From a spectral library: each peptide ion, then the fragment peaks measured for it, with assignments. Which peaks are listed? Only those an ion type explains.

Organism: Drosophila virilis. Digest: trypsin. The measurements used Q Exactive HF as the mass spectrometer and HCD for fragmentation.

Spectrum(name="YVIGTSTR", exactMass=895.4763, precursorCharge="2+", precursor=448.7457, mz_array=[235.144, 634.353, 136.076, 521.269, 86.097, 263.139, 72.082, 175.119, 464.248, 616.337, 503.257, 143.118, 733.420, 171.112, 617.330], intensity_array=[100.0, 94.0, 87.5, 48.2, 39.9, 27.7, 17.5, 7.6, 6.9, 6.0, 5.7, 4.5, 4.5, 2.0, 2.0], assignment=["a2", "y6", "immonium Y", "y5", "immonium L/I", "b2", "immonium V", "y1", "y4", "y6-H2O", "y5-H2O", "internal IG-CO", "y7", "internal IG", "y6-NH3"])
Probability correct: 99%